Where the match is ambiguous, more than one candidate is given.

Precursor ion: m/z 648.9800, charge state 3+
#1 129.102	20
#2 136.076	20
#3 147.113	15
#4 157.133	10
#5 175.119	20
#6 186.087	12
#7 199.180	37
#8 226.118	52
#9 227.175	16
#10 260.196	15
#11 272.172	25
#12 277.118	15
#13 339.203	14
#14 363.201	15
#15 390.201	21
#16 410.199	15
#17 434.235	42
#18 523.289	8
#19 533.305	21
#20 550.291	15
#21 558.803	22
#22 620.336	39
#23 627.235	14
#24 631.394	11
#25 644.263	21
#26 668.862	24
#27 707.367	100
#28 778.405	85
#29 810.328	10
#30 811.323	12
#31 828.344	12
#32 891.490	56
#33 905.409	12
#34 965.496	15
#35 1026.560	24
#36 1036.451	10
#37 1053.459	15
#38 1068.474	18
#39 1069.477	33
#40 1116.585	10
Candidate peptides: {"ANNSQEPSPQLASSVASTR isolated at M+1": "fairly high"}
Molecular formula: C78H130N26O32
Calculated monoisotopic mass: 1942.9344 Da
Intensity explained: 61%
Observed mass: 1943.918 Da (M+1 peak)
Assignments:
175.119 y1
363.201 y3
434.235 y4
533.305 y5
620.336 y6
707.367 y7
778.405 y8
891.490 y9
558.803 y11^2
186.087 b2
644.263 b6
828.344 b8
1053.459 b10
550.291 y11-NH3^2
627.235 b6-NH3
811.323 b8-NH3
226.118 int. PQ
339.203 int. PQL
523.289 int. PSPQL

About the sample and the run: The sample material stems from Homo sapiens. Recorded for this sample: run type: fraction series; strain: HEK293; material: cells; dose: 250 µg peptide; fraction: 05. Protease: trypsin. The fragments were produced by HCD.